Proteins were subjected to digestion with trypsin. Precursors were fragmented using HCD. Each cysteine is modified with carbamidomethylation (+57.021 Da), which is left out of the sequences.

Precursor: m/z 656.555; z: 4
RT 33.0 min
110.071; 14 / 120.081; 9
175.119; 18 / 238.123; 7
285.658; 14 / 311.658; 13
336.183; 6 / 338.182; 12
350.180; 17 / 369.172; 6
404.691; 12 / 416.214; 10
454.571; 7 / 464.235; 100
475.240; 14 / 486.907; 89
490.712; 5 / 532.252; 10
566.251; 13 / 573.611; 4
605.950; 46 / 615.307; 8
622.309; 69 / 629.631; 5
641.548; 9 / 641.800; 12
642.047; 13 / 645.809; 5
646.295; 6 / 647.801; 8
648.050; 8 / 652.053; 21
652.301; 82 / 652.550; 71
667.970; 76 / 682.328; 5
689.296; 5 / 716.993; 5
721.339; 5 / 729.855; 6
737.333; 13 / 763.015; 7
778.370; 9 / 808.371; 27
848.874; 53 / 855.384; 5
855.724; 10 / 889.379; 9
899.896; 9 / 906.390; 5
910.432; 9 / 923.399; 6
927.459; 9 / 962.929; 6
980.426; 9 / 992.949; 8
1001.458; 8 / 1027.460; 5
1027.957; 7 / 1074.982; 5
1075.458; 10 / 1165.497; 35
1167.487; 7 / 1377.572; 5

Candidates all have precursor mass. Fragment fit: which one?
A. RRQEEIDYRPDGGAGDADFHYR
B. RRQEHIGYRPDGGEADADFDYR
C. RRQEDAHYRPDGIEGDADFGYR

A, sequence RRQEEIDYRPDGGAGDADFHYR. b and y ion matches: 34 for A, 4 for B and 4 for C.

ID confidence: confident
Fragment matches: 464.235 [b7++] | 486.907 [b11+++] | 652.301 [p-NH3++++] | 667.970 [b18+++] | 652.550 [p-NH3++++ isotope] | 622.309 [y4] | 848.874 [y15++] | 605.950 [b16+++] | 1165.497 [y11] | 808.371 [y6] | 652.053 [p-H2O++++] | 175.119 [y1] | 350.180 [b5++] | 285.658 [b4++] | 110.071 [H immonium] | 475.240 [y3] | 311.658 [y4++] | 737.333 [y5] | 566.251 [y15+++] | 338.182 [y2] | 404.691 [y6++] | 532.252 [internal-DYRP] | 416.214 [b9+++] | 778.370 [b13-NH3++] | 910.432 [b7-NH3] | 120.081 [F immonium] | 980.426 [y8] | 927.459 [b7] | 615.307 [b9-NH3++] | 1001.458 [b18++] | 1027.957 [y18++ isotope] | 238.123 [y3++] | 369.172 [y5++] | 923.399 [y7] | 729.855 [b11++] | 962.929 [y17++] | 1074.982 [b19++] | 490.712 [y8++] | 1377.572 [y13] | 629.631 [b17+++] | 721.339 [b11-NH3++] | 682.328 [b5-NH3] | 689.296 [y13++] | 716.993 [b19+++] | 1027.460 [y18++] | 906.390 [y16++]